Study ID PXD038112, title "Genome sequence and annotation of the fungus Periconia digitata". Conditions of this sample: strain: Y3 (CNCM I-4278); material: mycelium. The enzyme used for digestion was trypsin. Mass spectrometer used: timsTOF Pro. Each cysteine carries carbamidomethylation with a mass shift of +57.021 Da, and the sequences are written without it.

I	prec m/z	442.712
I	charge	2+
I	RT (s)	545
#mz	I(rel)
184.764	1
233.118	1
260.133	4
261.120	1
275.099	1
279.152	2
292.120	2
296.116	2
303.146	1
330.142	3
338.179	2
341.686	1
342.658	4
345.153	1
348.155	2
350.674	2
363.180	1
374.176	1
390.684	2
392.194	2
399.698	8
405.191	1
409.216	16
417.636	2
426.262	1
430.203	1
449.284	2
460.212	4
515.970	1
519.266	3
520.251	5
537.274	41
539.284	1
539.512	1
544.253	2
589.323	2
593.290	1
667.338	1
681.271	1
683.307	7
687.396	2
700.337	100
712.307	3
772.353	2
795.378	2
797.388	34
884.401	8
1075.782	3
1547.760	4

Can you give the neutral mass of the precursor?
883.409 Da, which is the difference m/z − 1.00728 multiplied by 2.

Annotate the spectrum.
y5 at 700.337, y4 at 537.274, y6 at 797.388, y3 at 409.216, y5-NH3 at 683.307, y4-NH3 at 520.251, internal-PYQA at 460.212, b3-H2O at 330.142, y4-H2O at 519.266, y2 at 338.179, y6-NH3++ at 390.684, y5++ at 350.674, y3-NH3 at 392.194, b3 at 348.155, internal-PY at 261.120

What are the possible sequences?
SPYQAYR
Match probability: 99%

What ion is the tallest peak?
Assignment for m/z 700.337: y5, i.e. the last 5 residues (YQAYR), charge 1+.

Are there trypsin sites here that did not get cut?
Zero missed sites.

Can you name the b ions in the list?
b3.

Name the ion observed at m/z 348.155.
m/z 348.155: b3, the first 3 residues (SPY), charge 1+.